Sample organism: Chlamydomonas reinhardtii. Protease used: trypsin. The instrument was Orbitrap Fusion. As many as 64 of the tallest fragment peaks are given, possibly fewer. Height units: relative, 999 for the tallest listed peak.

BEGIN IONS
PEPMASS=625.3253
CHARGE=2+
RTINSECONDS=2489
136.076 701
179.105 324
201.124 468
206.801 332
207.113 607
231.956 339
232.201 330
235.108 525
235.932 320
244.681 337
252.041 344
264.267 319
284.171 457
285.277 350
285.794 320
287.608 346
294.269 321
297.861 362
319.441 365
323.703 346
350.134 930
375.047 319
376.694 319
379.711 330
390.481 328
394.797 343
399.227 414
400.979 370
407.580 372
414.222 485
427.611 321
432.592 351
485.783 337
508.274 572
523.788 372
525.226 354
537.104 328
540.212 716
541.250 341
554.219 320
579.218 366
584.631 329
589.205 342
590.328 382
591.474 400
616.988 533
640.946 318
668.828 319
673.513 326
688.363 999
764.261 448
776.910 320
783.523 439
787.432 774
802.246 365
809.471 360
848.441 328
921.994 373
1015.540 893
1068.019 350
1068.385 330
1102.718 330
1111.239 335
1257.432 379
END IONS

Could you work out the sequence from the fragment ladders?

From precursor m/z 625.3253 and charge 2+, the neutral mass comes to 1248.636 Da.

Reading the y ions from the C-terminus, with water plus a proton (19.018) as the start:
y2 284.171: +265.153 = perhaps H + K (order unknown)
y ion 688.363: +404.192 = residues not identified by this step
y ion 787.432: +99.069 = V
y ion 1015.540: +228.108 = perhaps D + L/I, or E + V, or M + P (order unknown)
Final y -> MH+: 234.10 = perhaps A + Y, or F + S, or H + P (order unknown)

Stepping through the b ions from the N-terminus, beginning from a proton (1.007):
b2 235.108: +234.101 = perhaps A + Y, or F + S, or H + P (order unknown)
b3 350.134: +115.026 = D

Given the precursor mass, the b ion at 350.134 and the y ion at 787.432 break bonds that are 113.08 apart: L/I

Together the steps give [234.101]DLV[404.192][265.153], with each open stretch written as its mass. L = Leu or Ile.

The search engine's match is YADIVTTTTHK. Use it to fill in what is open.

234.101 Da is YA, whose residues add up to 234.100.
404.192 Da is TTTT, whose residues add up to 404.191.
265.153 Da is HK, whose residues add up to 265.154.
The peptide's calculated mass is 1248.635 Da.

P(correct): 99%
Peak assignments: 688.363 = y6 | 350.134 = b3 | 1015.540 = y9 | 787.432 = y7 | 136.076 = imm(Y) | 207.113 = a2 | 508.274 = y9 2+ | 235.108 = b2 | 284.171 = y2